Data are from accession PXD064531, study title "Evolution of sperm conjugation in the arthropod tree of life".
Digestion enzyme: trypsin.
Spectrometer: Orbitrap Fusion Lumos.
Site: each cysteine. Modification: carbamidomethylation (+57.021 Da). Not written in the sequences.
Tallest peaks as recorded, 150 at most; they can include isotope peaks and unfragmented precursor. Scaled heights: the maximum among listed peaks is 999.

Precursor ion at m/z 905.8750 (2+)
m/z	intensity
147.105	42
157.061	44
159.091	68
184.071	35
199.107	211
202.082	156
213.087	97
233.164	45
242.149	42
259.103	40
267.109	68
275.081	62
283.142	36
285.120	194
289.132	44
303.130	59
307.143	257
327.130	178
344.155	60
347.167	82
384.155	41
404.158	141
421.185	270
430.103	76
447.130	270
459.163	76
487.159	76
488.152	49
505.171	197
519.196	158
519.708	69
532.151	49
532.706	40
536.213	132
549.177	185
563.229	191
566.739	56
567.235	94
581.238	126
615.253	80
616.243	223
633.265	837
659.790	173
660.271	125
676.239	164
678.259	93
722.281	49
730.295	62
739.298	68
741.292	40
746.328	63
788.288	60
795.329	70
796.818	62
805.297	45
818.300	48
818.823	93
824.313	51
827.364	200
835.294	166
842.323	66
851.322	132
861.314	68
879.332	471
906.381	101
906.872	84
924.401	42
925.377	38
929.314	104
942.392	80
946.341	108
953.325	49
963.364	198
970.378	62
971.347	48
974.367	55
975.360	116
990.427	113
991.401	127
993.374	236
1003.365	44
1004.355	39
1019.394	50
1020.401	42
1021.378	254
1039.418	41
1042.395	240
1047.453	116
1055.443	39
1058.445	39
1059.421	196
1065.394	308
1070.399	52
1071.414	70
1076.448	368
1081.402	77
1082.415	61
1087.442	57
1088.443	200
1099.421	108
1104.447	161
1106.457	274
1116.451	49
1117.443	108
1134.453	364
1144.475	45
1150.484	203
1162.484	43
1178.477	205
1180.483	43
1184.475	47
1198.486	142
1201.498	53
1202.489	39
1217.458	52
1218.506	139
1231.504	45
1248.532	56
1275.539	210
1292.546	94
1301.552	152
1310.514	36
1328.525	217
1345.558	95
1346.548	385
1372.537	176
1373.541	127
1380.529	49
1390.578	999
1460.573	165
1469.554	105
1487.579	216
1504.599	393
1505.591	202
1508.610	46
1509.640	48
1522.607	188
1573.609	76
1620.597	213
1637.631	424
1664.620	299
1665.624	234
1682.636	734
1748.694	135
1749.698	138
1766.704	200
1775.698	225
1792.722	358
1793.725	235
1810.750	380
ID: NSTYFVEWIPDNCK plus a calcium ion in place of two protons (+37.947 Da), site not determined
Confidence in the match: 0.90
Protein match: Tubulin beta chain (g.28965, A0A1B6FQ04); Neutral mass: 1809.735 Da
Fragment annotation:
m/z 307.143: y2
m/z 421.185: y3
m/z 536.213: y4
m/z 633.265: y5
m/z 1099.421: y8
m/z 1198.486: y9
m/z 1345.558: y10
m/z 1508.610: y11
m/z 202.082: b2
m/z 303.130: b3
m/z 879.332: b7
m/z 1065.394: b8
m/z 1178.477: b9
m/z 1275.539: b10
m/z 1390.578: b11
m/z 1504.599: b12
m/z 1664.620: b13
m/z 289.132: y2-H2O
m/z 404.158: y3-NH3
m/z 615.253: y5-H2O
m/z 616.243: y5-NH3
m/z 1081.402: y8-H2O
m/z 1180.483: y9-H2O
m/z 1328.525: y10-NH3
m/z 796.818: y12-NH3^2
m/z 184.071: b2-H2O
m/z 285.120: b3-H2O
m/z 861.314: b7-H2O
m/z 1372.537: b11-H2O
m/z 1487.579: b12-NH3
m/z 851.322: a7
m/z 1150.484: a9
m/z 1810.750: precursor
m/z 327.130: internal PDN
m/z 487.159: internal PDNC
m/z 159.091: W immonium
m/z 1082.415: y8-H2O 13C
m/z 1373.541: b11-H2O 13C
m/z 1505.591: b12 13C
m/z 1665.624: b13 13C